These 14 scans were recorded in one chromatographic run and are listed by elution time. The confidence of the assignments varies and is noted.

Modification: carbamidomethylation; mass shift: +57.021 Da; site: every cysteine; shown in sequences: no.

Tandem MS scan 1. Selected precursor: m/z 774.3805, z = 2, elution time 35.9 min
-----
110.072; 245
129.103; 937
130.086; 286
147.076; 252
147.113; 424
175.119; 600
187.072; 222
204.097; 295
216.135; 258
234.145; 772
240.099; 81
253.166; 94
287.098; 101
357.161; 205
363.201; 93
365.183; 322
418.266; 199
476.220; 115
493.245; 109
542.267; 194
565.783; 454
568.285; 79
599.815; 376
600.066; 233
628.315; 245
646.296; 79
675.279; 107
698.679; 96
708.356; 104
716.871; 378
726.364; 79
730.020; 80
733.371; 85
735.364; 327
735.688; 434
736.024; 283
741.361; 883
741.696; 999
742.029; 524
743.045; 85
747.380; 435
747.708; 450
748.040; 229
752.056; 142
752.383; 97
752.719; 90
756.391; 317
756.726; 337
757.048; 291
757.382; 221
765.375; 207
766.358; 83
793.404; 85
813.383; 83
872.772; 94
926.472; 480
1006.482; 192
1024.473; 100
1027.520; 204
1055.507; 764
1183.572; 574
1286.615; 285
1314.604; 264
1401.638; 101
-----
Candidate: DNGVRPSSLEQMSK
P(correct): 0.99
Close rivals: nothing close
Chemical formula: C62H106N20O24S
Monoisotopic mass: 1546.7410 Da
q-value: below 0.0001
Neutral mass: 1546.746 Da
Marked peaks: 129.103 -> y(1)-H2O, 130.086 -> y(1)-NH3, 147.113 -> y(1), 216.135 -> y(2)-H2O, 234.145 -> y(2), 287.098 -> b(3), 365.183 -> y(3), 476.220 -> y(4)-NH3, 493.245 -> y(4), 542.267 -> b(5), 708.356 -> b(7)-H2O, 716.871 -> y(13) 2+, 726.364 -> b(7), 735.364 -> y(6), 765.375 -> precursor-H2O 2+, 813.383 -> b(8), 926.472 -> b(9), 1006.482 -> y(9), 1027.520 -> a(10), 1055.507 -> b(10), 1183.572 -> b(11), 1286.615 -> a(12), 1314.604 -> b(12), 1401.638 -> b(13)

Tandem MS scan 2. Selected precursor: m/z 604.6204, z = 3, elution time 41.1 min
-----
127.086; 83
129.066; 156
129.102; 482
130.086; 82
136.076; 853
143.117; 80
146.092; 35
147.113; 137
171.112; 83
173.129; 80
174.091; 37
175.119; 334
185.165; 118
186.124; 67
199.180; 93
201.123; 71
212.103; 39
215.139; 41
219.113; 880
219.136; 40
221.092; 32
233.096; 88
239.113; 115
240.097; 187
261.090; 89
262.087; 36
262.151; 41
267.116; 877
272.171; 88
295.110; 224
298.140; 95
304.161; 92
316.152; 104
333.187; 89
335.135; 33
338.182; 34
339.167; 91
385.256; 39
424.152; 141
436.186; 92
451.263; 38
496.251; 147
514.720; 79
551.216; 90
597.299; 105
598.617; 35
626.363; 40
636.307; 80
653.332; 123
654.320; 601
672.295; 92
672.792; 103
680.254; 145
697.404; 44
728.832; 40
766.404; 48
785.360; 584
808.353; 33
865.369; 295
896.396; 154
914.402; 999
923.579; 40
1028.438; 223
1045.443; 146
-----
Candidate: QQVIDSLYGKEDCEK
P(correct): 0.99
Close rivals: nothing close
Chemical formula: C76H122N20O29S
Monoisotopic mass: 1810.8407 Da
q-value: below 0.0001
Neutral mass: 1810.839 Da
Marked peaks: 129.102 -> y(1)-H2O, 130.086 -> y(1)-NH3, 136.076 -> imm Y, 147.113 -> y(1), 239.113 -> b(2)-H2O, 240.097 -> b(2)-NH3, 298.140 -> internal IDS-H2O, 316.152 -> internal IDS, 338.182 -> b(3)-H2O, 339.167 -> b(3)-NH3, 436.186 -> y(3), 451.263 -> b(4)-H2O, 514.720 -> y(8) 2+, 551.216 -> y(4), 598.617 -> precursor-H2O 3+, 653.332 -> b(6)-H2O, 654.320 -> b(6)-NH3, 672.295 -> y(11) 2+, 672.792 -> y(11) 2+ M+1, 680.254 -> y(5), 728.832 -> y(12) 2+, 766.404 -> b(7)-H2O, 808.353 -> y(6), 865.369 -> y(7), 1028.438 -> y(8)
Likely co-fragmented peptide: YMEMGTYASR, charge 2, m/z 604.76; its peaks: 175.119 -> y(1), 262.151 -> y(2), 295.110 -> b(2), 333.187 -> y(3), 424.152 -> b(3), 496.251 -> y(4), 597.299 -> y(5), 785.360 -> y(7), 914.402 -> y(8), 1045.443 -> y(9)

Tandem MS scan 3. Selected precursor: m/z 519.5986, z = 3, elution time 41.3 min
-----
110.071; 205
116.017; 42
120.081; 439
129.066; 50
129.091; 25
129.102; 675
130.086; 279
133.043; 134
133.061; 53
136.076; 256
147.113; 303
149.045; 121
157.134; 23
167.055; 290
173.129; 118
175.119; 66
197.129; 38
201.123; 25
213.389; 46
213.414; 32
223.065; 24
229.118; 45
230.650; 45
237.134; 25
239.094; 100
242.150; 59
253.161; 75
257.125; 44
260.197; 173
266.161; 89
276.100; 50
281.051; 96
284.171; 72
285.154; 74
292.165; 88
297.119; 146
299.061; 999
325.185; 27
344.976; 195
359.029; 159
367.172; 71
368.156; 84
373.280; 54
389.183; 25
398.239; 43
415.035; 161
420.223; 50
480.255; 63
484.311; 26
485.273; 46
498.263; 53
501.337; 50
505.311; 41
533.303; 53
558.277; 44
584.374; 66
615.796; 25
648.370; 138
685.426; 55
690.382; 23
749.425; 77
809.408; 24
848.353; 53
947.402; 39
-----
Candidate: YKGAIDCTM[+15.9949]QILK
P(correct): 0.99
Close rivals: nothing close
Chemical formula: C67H113N17O21S2
Monoisotopic mass: 1555.7738 Da
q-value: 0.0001
Neutral mass: 1555.774 Da
Marked peaks: 129.102 -> y(1)-H2O, 130.086 -> y(1)-NH3, 133.043 -> imm C(cam), 136.076 -> imm Y, 147.113 -> y(1), 242.150 -> internal GAI, 260.197 -> y(2), 292.165 -> b(2), 373.280 -> y(3), 389.183 -> internal M[+15.9949]QI, 420.223 -> b(4), 484.311 -> y(4)-NH3, 498.263 -> precursor-CH4SO 3+, 501.337 -> y(4), 505.311 -> a(5), 533.303 -> b(5), 584.374 -> y(5)-CH4SO, 648.370 -> y(5), 685.426 -> y(6)-CH4SO, 749.425 -> y(6)

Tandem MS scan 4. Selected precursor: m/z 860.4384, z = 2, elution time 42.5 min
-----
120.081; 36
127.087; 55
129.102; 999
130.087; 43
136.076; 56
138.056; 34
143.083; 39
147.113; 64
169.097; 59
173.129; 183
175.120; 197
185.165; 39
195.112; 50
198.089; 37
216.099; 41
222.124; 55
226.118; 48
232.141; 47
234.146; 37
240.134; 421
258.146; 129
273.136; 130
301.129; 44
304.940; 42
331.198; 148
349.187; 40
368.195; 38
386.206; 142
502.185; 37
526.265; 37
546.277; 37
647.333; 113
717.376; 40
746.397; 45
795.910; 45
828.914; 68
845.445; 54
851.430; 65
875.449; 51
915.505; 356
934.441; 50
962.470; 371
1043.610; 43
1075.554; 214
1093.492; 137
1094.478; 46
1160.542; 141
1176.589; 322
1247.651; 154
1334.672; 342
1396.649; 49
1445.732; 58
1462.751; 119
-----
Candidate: EKQSATLSEVTWQGR
P(correct): 0.99
Close rivals: nothing close
Chemical formula: C73H118N22O26
Monoisotopic mass: 1718.8588 Da
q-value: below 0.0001
Neutral mass: 1718.862 Da
Marked peaks: 175.120 -> y(1), 198.089 -> internal QS-H2O, 216.099 -> internal QS, 232.141 -> y(2), 240.134 -> b(2)-H2O, 258.146 -> b(2), 368.195 -> b(3)-H2O, 386.206 -> b(3), 526.265 -> b(5)-H2O, 546.277 -> y(4), 647.333 -> y(5), 746.397 -> y(6), 795.910 -> y(14) 2+, 845.445 -> b(8), 851.430 -> precursor-H2O 2+, 875.449 -> y(7), 962.470 -> y(8), 1075.554 -> y(9), 1176.589 -> y(10), 1247.651 -> y(11), 1334.672 -> y(12), 1462.751 -> y(13)

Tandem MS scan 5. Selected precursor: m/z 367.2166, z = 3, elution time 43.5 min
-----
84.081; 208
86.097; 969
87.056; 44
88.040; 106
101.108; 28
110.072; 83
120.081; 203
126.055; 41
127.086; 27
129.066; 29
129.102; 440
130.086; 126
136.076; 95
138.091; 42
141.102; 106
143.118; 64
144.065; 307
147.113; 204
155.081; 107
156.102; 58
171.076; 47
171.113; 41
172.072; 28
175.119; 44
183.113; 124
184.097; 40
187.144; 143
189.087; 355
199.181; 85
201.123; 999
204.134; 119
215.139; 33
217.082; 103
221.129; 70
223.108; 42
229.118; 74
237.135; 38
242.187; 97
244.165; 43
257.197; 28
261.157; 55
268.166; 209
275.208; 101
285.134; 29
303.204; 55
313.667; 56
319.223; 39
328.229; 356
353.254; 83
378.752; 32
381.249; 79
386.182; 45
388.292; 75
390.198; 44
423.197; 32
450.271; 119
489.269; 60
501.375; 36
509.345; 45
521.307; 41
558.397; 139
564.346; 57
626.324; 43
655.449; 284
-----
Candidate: DLDTPGLLKK
P(correct): 0.99
Close rivals: nothing close
Chemical formula: C49H86N12O16
Monoisotopic mass: 1098.6285 Da
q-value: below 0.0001
Neutral mass: 1098.628 Da
Marked peaks: 84.081 -> imm K-NH3, 86.097 -> imm L/I, 88.040 -> a(1), 101.108 -> imm K, 127.086 -> internal PG-CO, 129.102 -> y(1)-H2O, 130.086 -> y(1)-NH3, 143.118 -> internal GL-CO, 147.113 -> y(1), 155.081 -> internal PG, 171.113 -> internal GL, 189.087 -> internal DT-CO, 201.123 -> a(2), 217.082 -> internal DT, 229.118 -> b(2), 242.187 -> internal LK, 257.197 -> y(2)-H2O, 268.166 -> internal PGL, 275.208 -> y(2), 328.229 -> y(6) 2+, 378.752 -> y(7) 2+, 381.249 -> internal PGLL, 388.292 -> y(3), 501.375 -> y(4), 509.345 -> internal PGLLK, 558.397 -> y(5), 655.449 -> y(6)

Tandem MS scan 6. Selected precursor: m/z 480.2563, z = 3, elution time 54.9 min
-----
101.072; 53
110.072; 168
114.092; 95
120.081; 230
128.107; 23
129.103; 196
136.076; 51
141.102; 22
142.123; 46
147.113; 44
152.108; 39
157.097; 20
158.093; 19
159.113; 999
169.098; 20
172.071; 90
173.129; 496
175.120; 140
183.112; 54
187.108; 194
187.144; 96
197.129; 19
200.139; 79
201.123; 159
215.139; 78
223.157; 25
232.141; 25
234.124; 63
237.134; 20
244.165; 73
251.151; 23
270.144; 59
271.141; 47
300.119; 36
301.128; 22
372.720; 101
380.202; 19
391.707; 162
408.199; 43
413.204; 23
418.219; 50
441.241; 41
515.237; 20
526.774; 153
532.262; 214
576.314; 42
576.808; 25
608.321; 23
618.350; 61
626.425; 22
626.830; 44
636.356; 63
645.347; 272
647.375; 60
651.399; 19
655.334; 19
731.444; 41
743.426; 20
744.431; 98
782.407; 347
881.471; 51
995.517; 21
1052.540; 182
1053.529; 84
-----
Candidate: SVTVGNVHINWGR
P(correct): 0.99
Close rivals: nothing close
Chemical formula: C63H99N21O18
Monoisotopic mass: 1437.7477 Da
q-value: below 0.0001
Neutral mass: 1437.747 Da
Marked peaks: 110.072 -> imm H, 129.103 -> internal VG-CO, 157.097 -> internal VG, 158.093 -> y(1)-NH3, 159.113 -> a(2), 169.098 -> b(2)-H2O, 172.071 -> internal GN, 173.129 -> internal VT-CO, 175.120 -> y(1), 183.112 -> internal VT-H2O, 187.108 -> b(2), 201.123 -> internal VT, 223.157 -> internal HI-CO, 232.141 -> y(2), 237.134 -> internal VH, 251.151 -> internal HI, 270.144 -> b(3)-H2O, 271.141 -> internal VGN, 301.128 -> internal NW, 391.707 -> y(6) 2+, 408.199 -> internal GNVH, 418.219 -> y(3), 441.241 -> y(7) 2+, 515.237 -> y(4)-NH3, 526.774 -> y(9) 2+, 532.262 -> y(4), 576.314 -> y(10) 2+, 626.830 -> y(11) 2+, 645.347 -> y(5), 782.407 -> y(6), 881.471 -> y(7), 995.517 -> y(8), 1052.540 -> y(9)

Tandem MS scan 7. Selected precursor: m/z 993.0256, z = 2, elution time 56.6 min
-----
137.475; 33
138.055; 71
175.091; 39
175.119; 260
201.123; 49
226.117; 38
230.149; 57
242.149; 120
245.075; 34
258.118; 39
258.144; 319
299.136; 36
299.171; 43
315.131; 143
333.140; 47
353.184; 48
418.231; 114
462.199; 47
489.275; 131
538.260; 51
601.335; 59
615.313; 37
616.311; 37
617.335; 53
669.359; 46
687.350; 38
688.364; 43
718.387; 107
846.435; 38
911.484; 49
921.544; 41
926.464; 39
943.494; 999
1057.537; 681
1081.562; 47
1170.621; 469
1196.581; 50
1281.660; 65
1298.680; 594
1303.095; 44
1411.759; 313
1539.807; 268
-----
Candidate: STSGIQLQLNPQTQSNIR
P(correct): 0.99
Close rivals: nothing close
Chemical formula: C82H141N27O30
Monoisotopic mass: 1984.0338 Da
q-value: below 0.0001
Neutral mass: 1984.037 Da
Marked peaks: 175.119 -> y(1), 226.117 -> internal PQ, 242.149 -> internal IQ, 258.144 -> internal SGI, 299.171 -> internal GIQ, 315.131 -> b(4)-H2O, 333.140 -> b(4), 489.275 -> y(4), 617.335 -> y(5), 669.359 -> b(7)-H2O, 718.387 -> y(6), 846.435 -> y(7), 911.484 -> b(9)-NH3, 926.464 -> y(8)-NH3, 943.494 -> y(8), 1057.537 -> y(9), 1170.621 -> y(10), 1281.660 -> y(11)-NH3, 1298.680 -> y(11), 1411.759 -> y(12), 1539.807 -> y(13)

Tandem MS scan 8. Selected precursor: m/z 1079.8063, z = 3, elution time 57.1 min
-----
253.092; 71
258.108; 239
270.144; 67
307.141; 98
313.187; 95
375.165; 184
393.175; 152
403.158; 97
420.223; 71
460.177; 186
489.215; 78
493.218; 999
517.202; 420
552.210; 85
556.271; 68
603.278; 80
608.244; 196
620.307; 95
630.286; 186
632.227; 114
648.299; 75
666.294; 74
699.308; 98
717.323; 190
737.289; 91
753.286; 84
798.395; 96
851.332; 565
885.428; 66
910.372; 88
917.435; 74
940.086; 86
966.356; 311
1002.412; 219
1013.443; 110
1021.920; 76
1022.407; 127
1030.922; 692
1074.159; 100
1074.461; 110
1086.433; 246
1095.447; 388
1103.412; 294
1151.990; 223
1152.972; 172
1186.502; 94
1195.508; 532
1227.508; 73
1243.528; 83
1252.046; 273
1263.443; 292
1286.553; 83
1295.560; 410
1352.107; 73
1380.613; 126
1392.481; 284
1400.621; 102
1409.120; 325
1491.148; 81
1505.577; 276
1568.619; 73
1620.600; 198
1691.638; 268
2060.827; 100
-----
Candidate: EAGYGGLSLSIEGPSKADIECHDNEDGTCR
P(correct): 0.99
Close rivals: nothing close
Chemical formula: C131H205N39O53S2
Monoisotopic mass: 3236.3986 Da
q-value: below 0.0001
Neutral mass: 3236.397 Da
Marked peaks: 253.092 -> internal HD, 258.108 -> b(3), 313.187 -> internal PSK, 403.158 -> b(4)-H2O, 460.177 -> b(5)-H2O, 493.218 -> y(4), 517.202 -> b(6)-H2O, 552.210 -> y(9) 2+, 608.244 -> y(5), 620.307 -> a(7), 630.286 -> b(7)-H2O, 632.227 -> y(10) 2+, 648.299 -> b(7), 717.323 -> b(8)-H2O, 737.289 -> y(6), 753.286 -> y(12) 2+, 851.332 -> y(7), 910.372 -> y(15) 2+, 917.435 -> b(10)-H2O, 966.356 -> y(8), 1002.412 -> y(17) 2+, 1021.920 -> y(18)-H2O 2+, 1022.407 -> y(18)-NH3 2+, 1030.922 -> y(18) 2+, 1086.433 -> y(19)-H2O 2+, 1095.447 -> y(19) 2+, 1103.412 -> y(9), 1151.990 -> y(20) 2+, 1186.502 -> y(21)-H2O 2+, 1195.508 -> y(21) 2+, 1243.528 -> y(22)-NH3 2+, 1252.046 -> y(22) 2+, 1263.443 -> y(10), 1286.553 -> y(23)-H2O 2+, 1295.560 -> y(23) 2+, 1352.107 -> y(24) 2+, 1380.613 -> y(25) 2+, 1392.481 -> y(11), 1400.621 -> y(26)-NH3 2+, 1409.120 -> y(26) 2+, 1505.577 -> y(12), 1620.600 -> y(13), 1691.638 -> y(14), 2060.827 -> y(18)

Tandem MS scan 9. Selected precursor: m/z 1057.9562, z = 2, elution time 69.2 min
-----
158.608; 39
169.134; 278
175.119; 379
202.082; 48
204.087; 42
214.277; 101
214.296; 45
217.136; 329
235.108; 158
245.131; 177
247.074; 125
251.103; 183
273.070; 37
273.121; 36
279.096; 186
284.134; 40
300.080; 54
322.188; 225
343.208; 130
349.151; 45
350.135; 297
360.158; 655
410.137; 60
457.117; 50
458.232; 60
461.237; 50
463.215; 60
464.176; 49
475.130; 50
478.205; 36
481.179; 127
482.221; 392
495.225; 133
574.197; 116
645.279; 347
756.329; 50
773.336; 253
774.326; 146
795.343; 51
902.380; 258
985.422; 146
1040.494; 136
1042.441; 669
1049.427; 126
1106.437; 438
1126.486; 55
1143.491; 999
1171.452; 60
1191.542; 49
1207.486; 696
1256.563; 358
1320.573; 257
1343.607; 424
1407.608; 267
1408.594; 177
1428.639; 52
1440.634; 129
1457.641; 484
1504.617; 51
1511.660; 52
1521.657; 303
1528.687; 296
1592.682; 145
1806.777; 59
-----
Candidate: LMDYANSLTGM[+15.9949]EQYCFR
P(correct): 0.99
Close rivals: nothing close
Chemical formula: C90H135N23O30S3
Monoisotopic mass: 2113.8907 Da
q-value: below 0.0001
Neutral mass: 2113.898 Da
Marked peaks: 175.119 -> y(1), 202.082 -> internal NS, 217.136 -> a(2), 235.108 -> internal YA, 245.131 -> b(2), 247.074 -> internal MD, 251.103 -> internal DY-CO, 273.121 -> internal ANS, 279.096 -> internal DY, 322.188 -> y(2), 349.151 -> internal YAN, 350.135 -> internal DYA, 360.158 -> b(3), 410.137 -> internal MDY, 464.176 -> internal DYAN, 482.221 -> y(3), 645.279 -> y(4), 773.336 -> y(5), 795.343 -> b(7), 902.380 -> y(6), 985.422 -> y(7)-CH4SO, 1042.441 -> y(8)-CH4SO, 1049.427 -> y(7), 1106.437 -> y(8), 1143.491 -> y(9)-CH4SO, 1207.486 -> y(9), 1320.573 -> y(10), 1343.607 -> y(11)-CH4SO, 1407.608 -> y(11), 1457.641 -> y(12)-CH4SO, 1504.617 -> y(12)-NH3, 1521.657 -> y(12), 1528.687 -> y(13)-CH4SO, 1592.682 -> y(13), 1806.777 -> y(15)-CH4SO

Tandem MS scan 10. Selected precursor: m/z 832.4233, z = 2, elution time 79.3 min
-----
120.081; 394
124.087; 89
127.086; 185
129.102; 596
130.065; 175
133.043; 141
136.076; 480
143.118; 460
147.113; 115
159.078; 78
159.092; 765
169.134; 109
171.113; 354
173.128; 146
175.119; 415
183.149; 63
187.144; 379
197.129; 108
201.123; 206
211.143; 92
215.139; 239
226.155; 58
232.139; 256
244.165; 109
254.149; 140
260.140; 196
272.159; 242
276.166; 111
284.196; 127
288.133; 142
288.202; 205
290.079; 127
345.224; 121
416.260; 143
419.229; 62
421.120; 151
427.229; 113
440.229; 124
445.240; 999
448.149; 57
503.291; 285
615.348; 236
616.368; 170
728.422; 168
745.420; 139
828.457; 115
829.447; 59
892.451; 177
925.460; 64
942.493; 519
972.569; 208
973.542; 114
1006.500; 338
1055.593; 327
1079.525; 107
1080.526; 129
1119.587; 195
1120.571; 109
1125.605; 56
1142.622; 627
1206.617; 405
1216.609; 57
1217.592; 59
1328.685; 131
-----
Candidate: GLTWSLNM[+15.9949]ELSALGR
P(correct): 0.45
Close rivals: GLTWSINM[+15.9949]ELSALGR (prob. 0.45)
Neutral mass: 1662.832 Da
Marked peaks for the leading candidate: 143.118 -> a(2), 159.092 -> imm W, 171.113 -> b(2), 175.119 -> y(1), 232.139 -> y(2), 244.165 -> a(3), 254.149 -> b(3)-H2O, 272.159 -> b(3), 345.224 -> y(3), 416.260 -> y(4), 440.229 -> b(4)-H2O, 503.291 -> y(5), 616.368 -> y(6), 745.420 -> y(7), 828.457 -> y(8)-CH4SO, 892.451 -> y(8), 942.493 -> y(9)-CH4SO, 1006.500 -> y(9), 1119.587 -> y(10), 1142.622 -> y(11)-CH4SO, 1206.617 -> y(11)

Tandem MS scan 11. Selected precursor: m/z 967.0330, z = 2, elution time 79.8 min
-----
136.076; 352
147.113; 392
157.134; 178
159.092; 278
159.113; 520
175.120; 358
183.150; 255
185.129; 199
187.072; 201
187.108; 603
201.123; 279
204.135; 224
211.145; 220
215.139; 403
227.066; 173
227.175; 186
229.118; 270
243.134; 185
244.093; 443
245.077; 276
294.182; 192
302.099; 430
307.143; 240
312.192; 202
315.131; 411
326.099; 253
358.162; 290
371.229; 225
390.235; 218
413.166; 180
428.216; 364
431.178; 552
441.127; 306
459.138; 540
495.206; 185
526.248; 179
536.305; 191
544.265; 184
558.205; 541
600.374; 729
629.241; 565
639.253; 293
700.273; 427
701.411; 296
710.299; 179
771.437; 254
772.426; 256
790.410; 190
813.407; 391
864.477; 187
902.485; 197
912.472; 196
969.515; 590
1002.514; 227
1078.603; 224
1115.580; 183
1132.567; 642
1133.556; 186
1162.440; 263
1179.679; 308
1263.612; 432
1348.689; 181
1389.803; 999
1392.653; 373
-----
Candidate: SVEDLPLTITYTPISVGK
P(correct): 0.99
Close rivals: nothing close
Chemical formula: C88H145N19O29
Monoisotopic mass: 1932.0456 Da
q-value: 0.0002
Neutral mass: 1932.051 Da
Marked peaks: 136.076 -> imm Y, 147.113 -> y(1), 159.113 -> a(2), 187.108 -> b(2), 204.135 -> y(2), 294.182 -> internal PLT-H2O, 312.192 -> internal PLT, 358.162 -> internal EDL, 390.235 -> y(4), 413.166 -> b(4)-H2O, 431.178 -> b(4), 526.248 -> b(5)-H2O, 544.265 -> b(5), 600.374 -> y(6), 701.411 -> y(7), 864.477 -> y(8), 1078.603 -> y(10), 1179.679 -> y(11), 1389.803 -> y(13)
Likely co-fragmented peptide: IAQDLEMYGVNYFEIK, charge 2, m/z 966.98; its peaks: 185.129 -> b(2), 428.216 -> b(4), 536.305 -> y(4), 1132.567 -> y(9), 1263.612 -> y(10), 1392.653 -> y(11)

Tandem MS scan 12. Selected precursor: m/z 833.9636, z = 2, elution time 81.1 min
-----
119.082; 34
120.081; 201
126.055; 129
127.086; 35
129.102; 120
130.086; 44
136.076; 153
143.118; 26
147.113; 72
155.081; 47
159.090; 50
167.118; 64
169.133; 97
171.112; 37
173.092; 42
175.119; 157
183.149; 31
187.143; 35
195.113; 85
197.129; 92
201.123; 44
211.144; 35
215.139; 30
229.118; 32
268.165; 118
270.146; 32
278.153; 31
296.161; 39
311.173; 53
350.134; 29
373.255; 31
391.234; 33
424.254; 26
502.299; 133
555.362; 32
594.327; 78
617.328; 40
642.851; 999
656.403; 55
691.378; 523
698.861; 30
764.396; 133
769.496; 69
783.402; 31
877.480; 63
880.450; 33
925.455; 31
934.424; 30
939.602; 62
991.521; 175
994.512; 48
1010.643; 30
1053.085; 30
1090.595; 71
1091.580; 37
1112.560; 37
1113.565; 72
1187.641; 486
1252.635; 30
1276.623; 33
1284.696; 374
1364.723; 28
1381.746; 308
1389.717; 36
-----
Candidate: ATIPPPVNIFDEVVR
P(correct): 0.99
Close rivals: nothing close
Chemical formula: C77H123N19O22
Monoisotopic mass: 1665.9090 Da
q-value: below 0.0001
Neutral mass: 1665.913 Da
Marked peaks: 120.081 -> imm F, 155.081 -> b(2)-H2O, 167.118 -> internal PP-CO, 169.133 -> internal PV-CO, 173.092 -> b(2), 175.119 -> y(1), 183.149 -> internal IP-CO, 187.143 -> internal TI-CO, 195.113 -> internal PP, 197.129 -> internal PV, 201.123 -> internal EV-CO, 211.144 -> internal IP, 215.139 -> internal TI, 229.118 -> internal EV, 268.165 -> b(3)-H2O, 311.173 -> internal PVN, 373.255 -> y(3), 391.234 -> internal PPPV, 424.254 -> internal PVNI, 502.299 -> y(4), 594.327 -> y(10) 2+, 617.328 -> y(5), 642.851 -> y(11) 2+, 691.378 -> y(12) 2+, 764.396 -> y(6), 877.480 -> y(7), 991.521 -> y(8), 1090.595 -> y(9), 1187.641 -> y(10), 1284.696 -> y(11), 1364.723 -> y(12)-NH3, 1381.746 -> y(12)

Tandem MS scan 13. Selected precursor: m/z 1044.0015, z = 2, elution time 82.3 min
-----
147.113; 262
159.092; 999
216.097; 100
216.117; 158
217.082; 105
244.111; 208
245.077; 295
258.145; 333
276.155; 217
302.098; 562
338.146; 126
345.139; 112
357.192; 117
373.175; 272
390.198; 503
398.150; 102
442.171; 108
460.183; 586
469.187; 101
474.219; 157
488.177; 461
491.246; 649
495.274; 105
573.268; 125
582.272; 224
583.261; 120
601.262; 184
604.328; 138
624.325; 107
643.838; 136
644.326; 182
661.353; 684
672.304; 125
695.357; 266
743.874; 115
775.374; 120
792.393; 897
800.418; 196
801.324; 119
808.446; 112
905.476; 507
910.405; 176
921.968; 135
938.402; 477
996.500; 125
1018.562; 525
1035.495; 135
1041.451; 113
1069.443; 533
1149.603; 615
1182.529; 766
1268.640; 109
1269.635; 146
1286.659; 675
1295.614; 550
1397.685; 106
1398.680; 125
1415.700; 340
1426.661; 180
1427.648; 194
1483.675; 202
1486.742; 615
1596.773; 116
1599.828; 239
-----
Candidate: DEGWLAEHMLIMGLTNEK
P(correct): 0.99
Close rivals: nothing close
Chemical formula: C91H143N23O29S2
Monoisotopic mass: 2085.9863 Da
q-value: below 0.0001
Neutral mass: 2085.988 Da
Marked peaks: 147.113 -> y(1), 159.092 -> imm W, 216.097 -> internal TN, 217.082 -> a(2), 245.077 -> b(2), 258.145 -> y(2)-H2O, 276.155 -> y(2), 302.098 -> b(3), 338.146 -> internal AEH, 345.139 -> internal TNE, 357.192 -> internal GWL, 373.175 -> y(3)-NH3, 390.198 -> y(3), 398.150 -> internal EHM, 460.183 -> a(4), 469.187 -> internal AEHM, 474.219 -> y(4)-NH3, 488.177 -> b(4), 491.246 -> y(4), 495.274 -> internal HMLI, 573.268 -> a(5), 601.262 -> b(5), 604.328 -> y(5), 643.838 -> y(11) 2+, 644.326 -> y(6)-NH3, 661.353 -> y(6), 672.304 -> b(6), 743.874 -> y(13) 2+, 775.374 -> y(7)-NH3, 792.393 -> y(7), 800.418 -> y(14) 2+, 905.476 -> y(8), 910.405 -> a(8), 921.968 -> y(16) 2+, 938.402 -> b(8), 1018.562 -> y(9), 1035.495 -> precursor-NH3 2+, 1041.451 -> a(9), 1069.443 -> b(9), 1149.603 -> y(10), 1182.529 -> b(10), 1268.640 -> y(11)-H2O, 1269.635 -> y(11)-NH3, 1286.659 -> y(11), 1295.614 -> b(11), 1397.685 -> y(12)-H2O, 1398.680 -> y(12)-NH3, 1415.700 -> y(12), 1426.661 -> b(12), 1483.675 -> b(13), 1486.742 -> y(13), 1599.828 -> y(14)

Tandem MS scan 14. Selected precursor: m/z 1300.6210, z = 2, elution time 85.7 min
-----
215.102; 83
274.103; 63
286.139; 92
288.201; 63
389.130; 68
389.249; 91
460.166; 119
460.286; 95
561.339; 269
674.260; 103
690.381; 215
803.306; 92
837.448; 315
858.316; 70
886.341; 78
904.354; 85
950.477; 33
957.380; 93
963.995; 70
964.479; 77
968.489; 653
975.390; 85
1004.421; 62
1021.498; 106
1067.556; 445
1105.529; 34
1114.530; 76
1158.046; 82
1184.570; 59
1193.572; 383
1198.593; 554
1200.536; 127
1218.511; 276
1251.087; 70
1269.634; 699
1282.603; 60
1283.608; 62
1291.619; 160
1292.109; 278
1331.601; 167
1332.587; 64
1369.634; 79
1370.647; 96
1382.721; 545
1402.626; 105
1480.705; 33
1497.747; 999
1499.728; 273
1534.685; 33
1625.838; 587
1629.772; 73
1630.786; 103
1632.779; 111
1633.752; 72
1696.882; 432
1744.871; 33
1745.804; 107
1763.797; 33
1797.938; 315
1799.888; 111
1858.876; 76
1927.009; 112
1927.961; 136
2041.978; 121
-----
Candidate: VDASGEDETAKDLAMVMFETATLR
P(correct): 0.99
Close rivals: nothing close
Chemical formula: C109H178N28O41S2
Monoisotopic mass: 2599.2146 Da
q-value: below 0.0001
Neutral mass: 2599.227 Da
Marked peaks: 215.102 -> b(2), 274.103 -> internal DAS, 286.139 -> b(3), 288.201 -> y(2), 389.130 -> internal SGED, 389.249 -> y(3), 460.286 -> y(4), 561.339 -> y(5), 674.260 -> b(7), 690.381 -> y(6), 803.306 -> b(8), 837.448 -> y(7), 886.341 -> b(9)-H2O, 904.354 -> b(9), 950.477 -> y(8)-H2O, 957.380 -> b(10)-H2O, 963.995 -> y(17) 2+, 968.489 -> y(8), 975.390 -> b(10), 1021.498 -> y(18) 2+, 1067.556 -> y(9), 1105.529 -> y(20)-H2O 2+, 1114.530 -> y(20) 2+, 1158.046 -> y(21) 2+, 1184.570 -> y(22)-H2O 2+, 1193.572 -> y(22) 2+, 1198.593 -> y(10), 1218.511 -> b(12), 1251.087 -> y(23) 2+, 1269.634 -> y(11), 1291.619 -> precursor-H2O 2+, 1292.109 -> precursor-NH3 2+, 1331.601 -> b(13), 1382.721 -> y(12), 1402.626 -> b(14), 1480.705 -> y(13)-NH3, 1497.747 -> y(13), 1625.838 -> y(14), 1696.882 -> y(15), 1745.804 -> b(17)-H2O, 1763.797 -> b(17), 1797.938 -> y(16), 2041.978 -> y(18)

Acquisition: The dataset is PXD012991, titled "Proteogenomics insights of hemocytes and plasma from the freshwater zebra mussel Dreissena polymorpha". The sample was prepared from Dreissena polymorpha. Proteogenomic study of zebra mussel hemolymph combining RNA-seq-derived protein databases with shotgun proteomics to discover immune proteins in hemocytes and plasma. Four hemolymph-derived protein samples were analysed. Enzymatic digestion was performed using trypsin. The mass spectrometer used for acquisition was Q Exactive.